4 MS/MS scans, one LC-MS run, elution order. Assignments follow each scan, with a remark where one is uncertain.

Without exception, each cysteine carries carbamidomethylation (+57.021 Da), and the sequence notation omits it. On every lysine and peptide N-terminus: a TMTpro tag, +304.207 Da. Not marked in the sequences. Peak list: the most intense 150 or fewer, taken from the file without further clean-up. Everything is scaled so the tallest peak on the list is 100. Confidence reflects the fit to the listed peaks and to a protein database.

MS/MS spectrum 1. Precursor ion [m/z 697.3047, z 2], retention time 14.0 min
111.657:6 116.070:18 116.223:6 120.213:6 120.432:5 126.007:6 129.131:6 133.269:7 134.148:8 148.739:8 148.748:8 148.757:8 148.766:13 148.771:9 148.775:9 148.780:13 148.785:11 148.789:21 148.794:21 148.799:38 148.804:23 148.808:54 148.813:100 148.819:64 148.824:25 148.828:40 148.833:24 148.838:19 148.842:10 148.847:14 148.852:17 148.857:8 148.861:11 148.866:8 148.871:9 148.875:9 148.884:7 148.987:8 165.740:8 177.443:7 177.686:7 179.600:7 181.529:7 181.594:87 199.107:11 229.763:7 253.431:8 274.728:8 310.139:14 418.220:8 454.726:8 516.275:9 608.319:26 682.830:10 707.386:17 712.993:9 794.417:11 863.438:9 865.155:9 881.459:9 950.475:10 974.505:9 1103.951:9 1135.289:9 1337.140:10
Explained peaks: 116.070 (y1+), 129.131 (tag reporter), 134.148 (tag reporter), 199.107 (y2-H3PO4+), 608.319 (b3+), 707.386 (b4+), 794.417 (b5+), 863.438 (b6-H2O+), 881.459 (b6+), 950.475 (b7-H2O+)
First choice: DSTVSSSET[Phospho]P [0.75]; DSTVSSS[Phospho]ETP [0.10]
The site of the modification is ambiguous.

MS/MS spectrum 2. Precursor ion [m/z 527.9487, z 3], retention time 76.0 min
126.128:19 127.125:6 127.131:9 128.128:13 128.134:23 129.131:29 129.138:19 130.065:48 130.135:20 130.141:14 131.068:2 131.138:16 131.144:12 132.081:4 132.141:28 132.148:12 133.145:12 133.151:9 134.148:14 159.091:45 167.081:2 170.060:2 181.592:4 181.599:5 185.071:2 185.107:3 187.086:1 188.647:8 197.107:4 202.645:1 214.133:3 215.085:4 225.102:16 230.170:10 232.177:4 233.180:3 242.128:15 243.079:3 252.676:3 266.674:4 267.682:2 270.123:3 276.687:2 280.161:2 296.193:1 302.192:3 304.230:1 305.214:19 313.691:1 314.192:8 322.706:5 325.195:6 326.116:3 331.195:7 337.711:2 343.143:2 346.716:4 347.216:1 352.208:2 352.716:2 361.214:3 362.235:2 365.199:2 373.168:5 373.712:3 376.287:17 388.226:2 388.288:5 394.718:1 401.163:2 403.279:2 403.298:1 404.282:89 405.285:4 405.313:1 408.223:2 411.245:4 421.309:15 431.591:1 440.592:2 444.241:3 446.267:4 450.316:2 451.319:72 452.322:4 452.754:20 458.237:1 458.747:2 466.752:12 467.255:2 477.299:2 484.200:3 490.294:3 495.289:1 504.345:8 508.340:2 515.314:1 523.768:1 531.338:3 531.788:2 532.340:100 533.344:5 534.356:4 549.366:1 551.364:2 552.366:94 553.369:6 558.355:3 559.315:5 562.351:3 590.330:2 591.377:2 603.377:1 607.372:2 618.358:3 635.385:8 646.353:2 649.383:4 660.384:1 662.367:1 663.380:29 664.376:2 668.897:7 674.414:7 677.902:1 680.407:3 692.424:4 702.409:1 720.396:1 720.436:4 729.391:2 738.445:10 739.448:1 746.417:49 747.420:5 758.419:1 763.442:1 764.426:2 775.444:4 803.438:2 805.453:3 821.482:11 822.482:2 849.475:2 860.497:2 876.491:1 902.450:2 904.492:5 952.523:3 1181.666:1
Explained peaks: 126.128 (tag reporter), 127.125 (tag reporter), 127.131 (tag reporter), 128.128 (tag reporter), 128.134 (tag reporter), 129.131 (tag reporter), 129.138 (tag reporter), 130.135 (tag reporter), 130.141 (tag reporter), 131.138 (tag reporter), 131.144 (tag reporter), 132.141 (tag reporter), 132.148 (tag reporter), 133.145 (tag reporter), 133.151 (tag reporter), 134.148 (tag reporter), 159.091 (imm W), 267.682 (y2-H2O++), 276.687 (y2++), 305.214 (intact tag), 361.214 (y3-NH3++), 376.287 (a1+), 404.282 (b1+), 405.285 (b1+ isotope), 411.245 (y4-H3PO4++), 451.319 (y1+), 452.322 (y1+ isotope), 495.289 (prec-H3PO4+++), 504.345 (a2+), 515.314 (b2-NH3+), 532.340 (b2+), 533.344 (b2+ isotope), 534.356 (y2-H2O+), 552.366 (y2+), 553.369 (y2+ isotope), 635.385 (a3+), 646.353 (b3-NH3+), 663.380 (b3+), 720.436 (y3-H2O+), 738.445 (y3+), 739.448 (y3+ isotope), 746.417 (b4-H3PO4+), 747.420 (b4-H3PO4+ isotope), 821.482 (y4-H3PO4+), 822.482 (y4-H3PO4+ isotope), 952.523 (y5-H3PO4+)
First choice: VQMT[Phospho]WTK [0.99]

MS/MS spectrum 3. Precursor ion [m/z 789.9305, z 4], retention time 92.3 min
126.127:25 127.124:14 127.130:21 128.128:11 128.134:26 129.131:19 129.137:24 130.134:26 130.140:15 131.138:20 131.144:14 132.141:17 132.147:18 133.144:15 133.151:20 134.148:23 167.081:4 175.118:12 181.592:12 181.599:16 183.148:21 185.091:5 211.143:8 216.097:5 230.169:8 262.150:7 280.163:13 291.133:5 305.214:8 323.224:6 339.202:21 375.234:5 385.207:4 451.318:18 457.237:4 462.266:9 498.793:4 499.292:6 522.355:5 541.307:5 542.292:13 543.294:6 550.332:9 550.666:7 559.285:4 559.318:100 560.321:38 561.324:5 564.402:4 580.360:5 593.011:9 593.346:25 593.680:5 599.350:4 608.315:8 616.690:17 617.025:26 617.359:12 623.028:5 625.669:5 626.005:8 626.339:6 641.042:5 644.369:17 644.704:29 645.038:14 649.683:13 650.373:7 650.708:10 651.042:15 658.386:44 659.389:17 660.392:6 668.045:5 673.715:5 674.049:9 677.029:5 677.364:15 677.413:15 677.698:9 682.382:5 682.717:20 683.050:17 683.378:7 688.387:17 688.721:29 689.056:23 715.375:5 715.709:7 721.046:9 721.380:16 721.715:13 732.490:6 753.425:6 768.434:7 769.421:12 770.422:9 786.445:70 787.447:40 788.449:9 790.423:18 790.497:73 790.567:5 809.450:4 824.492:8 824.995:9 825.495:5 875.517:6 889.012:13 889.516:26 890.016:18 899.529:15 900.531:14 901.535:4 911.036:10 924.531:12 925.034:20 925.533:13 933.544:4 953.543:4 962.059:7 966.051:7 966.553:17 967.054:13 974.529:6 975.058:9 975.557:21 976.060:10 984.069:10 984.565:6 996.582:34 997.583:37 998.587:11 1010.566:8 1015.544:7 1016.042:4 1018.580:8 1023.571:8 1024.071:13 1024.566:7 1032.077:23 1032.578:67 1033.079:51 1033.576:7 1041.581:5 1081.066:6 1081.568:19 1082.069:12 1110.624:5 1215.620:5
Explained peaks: 126.127 (tag reporter), 127.124 (tag reporter), 127.130 (tag reporter), 128.128 (tag reporter), 128.134 (tag reporter), 129.131 (tag reporter), 129.137 (tag reporter), 130.134 (tag reporter), 130.140 (tag reporter), 131.138 (tag reporter), 131.144 (tag reporter), 132.141 (tag reporter), 132.147 (tag reporter), 133.144 (tag reporter), 133.151 (tag reporter), 134.148 (tag reporter), 175.118 (y1+), 262.150 (y2+), 280.163 (y5++), 305.214 (intact tag), 339.202 (internal-PLQ), 375.234 (y3+), 385.207 (internal-PSLS), 462.266 (y4+), 498.793 (y9++), 541.307 (y5-H2O+), 542.292 (y5-NH3+), 543.294 (y5-NH3+ isotope), 559.318 (y5+), 560.321 (y5+ isotope), 561.324 (y5+ 2nd isotope), 625.669 (b10+++), 626.005 (b10+++ isotope), 626.339 (b10+++ 2nd isotope), 658.386 (y6+), 659.389 (y6+ isotope), 660.392 (y6+ 2nd isotope), 721.046 (b13+++), 721.380 (b13+++ isotope), 721.715 (b13+++ 2nd isotope), 768.434 (y7-H2O+), 769.421 (y7-NH3+), 770.422 (y7-NH3+ isotope), 786.445 (y7+), 787.447 (y7+ isotope), 788.449 (y7+ 2nd isotope), 824.492 (b9-H3PO4++), 824.995 (b9-H3PO4++ isotope), 825.495 (b9-H3PO4++ 2nd isotope), 889.012 (b10-H3PO4++), 889.516 (b10-H3PO4++ isotope), 890.016 (b10-H3PO4++ 2nd isotope), 899.529 (y8+), 900.531 (y8+ isotope), 901.535 (y8+ 2nd isotope), 924.531 (b11-H3PO4++), 925.034 (b11-H3PO4++ isotope), 925.533 (b11-H3PO4++ 2nd isotope), 975.058 (b12-H3PO4++), 996.582 (y9+), 997.583 (y9+ isotope), 998.587 (y9+ 2nd isotope), 1032.077 (b13-H3PO4++), 1081.066 (b13++), 1110.624 (y10+)
First choice: KLS[Phospho]RPQAFEEATNPLQVPSLSR [0.99]

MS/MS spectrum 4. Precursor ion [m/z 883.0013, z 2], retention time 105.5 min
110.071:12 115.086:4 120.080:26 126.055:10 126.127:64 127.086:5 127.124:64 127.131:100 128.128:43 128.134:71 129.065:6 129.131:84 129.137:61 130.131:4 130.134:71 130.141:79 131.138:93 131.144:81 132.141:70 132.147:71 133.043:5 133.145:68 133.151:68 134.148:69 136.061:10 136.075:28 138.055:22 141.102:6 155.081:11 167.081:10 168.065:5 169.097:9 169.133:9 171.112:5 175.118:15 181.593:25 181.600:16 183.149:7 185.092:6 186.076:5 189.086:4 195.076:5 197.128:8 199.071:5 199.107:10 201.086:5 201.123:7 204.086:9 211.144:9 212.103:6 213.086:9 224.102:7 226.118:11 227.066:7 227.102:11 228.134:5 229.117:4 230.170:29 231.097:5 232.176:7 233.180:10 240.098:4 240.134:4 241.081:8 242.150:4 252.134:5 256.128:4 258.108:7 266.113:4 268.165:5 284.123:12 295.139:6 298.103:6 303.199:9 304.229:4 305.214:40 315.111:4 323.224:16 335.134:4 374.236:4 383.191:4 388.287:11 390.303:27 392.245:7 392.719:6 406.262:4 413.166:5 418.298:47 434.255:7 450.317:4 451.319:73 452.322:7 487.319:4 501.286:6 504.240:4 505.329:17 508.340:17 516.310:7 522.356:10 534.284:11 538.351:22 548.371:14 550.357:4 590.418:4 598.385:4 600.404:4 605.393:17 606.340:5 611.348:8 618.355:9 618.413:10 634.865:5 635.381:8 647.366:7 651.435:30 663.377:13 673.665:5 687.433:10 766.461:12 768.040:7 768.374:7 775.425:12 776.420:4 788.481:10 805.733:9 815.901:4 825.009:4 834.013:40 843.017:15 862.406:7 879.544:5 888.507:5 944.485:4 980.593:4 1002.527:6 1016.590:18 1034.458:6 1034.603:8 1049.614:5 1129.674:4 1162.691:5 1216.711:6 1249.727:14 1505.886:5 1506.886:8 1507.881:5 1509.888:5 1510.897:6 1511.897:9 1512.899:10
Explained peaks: 126.127 (tag reporter), 127.124 (tag reporter), 127.131 (tag reporter), 128.128 (tag reporter), 128.134 (tag reporter), 129.131 (tag reporter), 129.137 (tag reporter), 130.131 (tag reporter), 130.134 (tag reporter), 130.141 (tag reporter), 131.138 (tag reporter), 131.144 (tag reporter), 132.141 (tag reporter), 132.147 (tag reporter), 133.145 (tag reporter), 133.151 (tag reporter), 134.148 (tag reporter), 305.214 (intact tag), 390.303 (a1+), 418.298 (b1+), 451.319 (y1+), 452.322 (y1+ isotope), 487.319 (b2-H2O+), 505.329 (b2+), 538.351 (y2+), 590.418 (a3+), 600.404 (b3-H2O+), 618.413 (b3+), 651.435 (y3+), 687.433 (b4-H3PO4+), 766.461 (y4+), 788.481 (b5-H3PO4+), 834.013 (prec-H3PO4++), 879.544 (y5+), 980.593 (y6+), 1016.590 (b7-H3PO4+), 1049.614 (y7-H3PO4+), 1129.674 (b8-H3PO4+), 1162.691 (y8-H3PO4+), 1216.711 (b9-H3PO4+), 1249.727 (y9-H3PO4+)
First choice: ISLS[Phospho]TLDLSK [0.80]; ISLST[Phospho]LDLSK [0.20]
The site of the modification is ambiguous.

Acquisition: Source species: Mus musculus. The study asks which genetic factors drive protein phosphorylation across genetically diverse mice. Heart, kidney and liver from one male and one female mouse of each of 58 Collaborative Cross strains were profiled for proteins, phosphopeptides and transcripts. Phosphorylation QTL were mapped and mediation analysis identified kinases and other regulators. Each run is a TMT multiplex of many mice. Recorded for this sample: strain: Collaborative Cross strains (mixed in multiplex); material: heart; treatment: fasted 6 hours; extract: Fe-NTA phosphopeptide enrichment; multiplexed samples: male and female mice of 58 Collaborative Cross strains plus pooled reference. The proteins had been digested by trypsin. The fragmentation method was HCD.